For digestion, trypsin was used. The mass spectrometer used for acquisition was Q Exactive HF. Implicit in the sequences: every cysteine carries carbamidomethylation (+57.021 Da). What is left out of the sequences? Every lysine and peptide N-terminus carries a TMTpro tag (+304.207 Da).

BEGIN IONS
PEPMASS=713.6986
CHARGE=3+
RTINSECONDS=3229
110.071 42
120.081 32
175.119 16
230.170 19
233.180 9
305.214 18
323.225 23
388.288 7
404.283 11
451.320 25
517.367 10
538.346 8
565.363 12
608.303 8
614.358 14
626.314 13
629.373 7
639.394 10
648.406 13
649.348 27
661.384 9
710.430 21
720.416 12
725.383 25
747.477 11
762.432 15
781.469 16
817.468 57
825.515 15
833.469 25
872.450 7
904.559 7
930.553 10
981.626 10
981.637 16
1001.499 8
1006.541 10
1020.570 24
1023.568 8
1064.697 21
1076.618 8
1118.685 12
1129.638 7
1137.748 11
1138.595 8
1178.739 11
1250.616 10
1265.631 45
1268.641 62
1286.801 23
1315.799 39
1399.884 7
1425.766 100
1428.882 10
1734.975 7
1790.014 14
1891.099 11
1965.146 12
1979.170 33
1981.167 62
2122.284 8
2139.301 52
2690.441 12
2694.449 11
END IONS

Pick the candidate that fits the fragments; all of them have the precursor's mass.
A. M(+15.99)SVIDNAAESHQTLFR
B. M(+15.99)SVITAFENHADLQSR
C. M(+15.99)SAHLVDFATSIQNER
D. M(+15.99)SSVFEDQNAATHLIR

Option D. Matched b and y ion counts: 1 for A, 1 for B, 1 for C and 11 for D.

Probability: 99%
Fragment ions:
H immonium 110.071
F immonium 120.081
b(4) 725.383
y(6) 710.430
intact tag 305.214
y(1) 175.119
y(7) 781.469
b(3) 626.314
y(5) 639.394
y(11)-NH3 1250.616
y(9)-NH3 1006.541
b(4)-CH4SO 661.384
b(3)-H2O 608.303
y(9) 1023.568
y(4) 538.346
y(10) 1138.595
b(6) 1001.499
b(5) 872.450
Likely also present: AASDIAM(+15.99)TELPPTHPIR (3+, m/z 714.05): b(4) 649.348, y(6) 720.416, b(5) 762.432, y(7) 817.468, b(6) 833.469, y(8) 930.553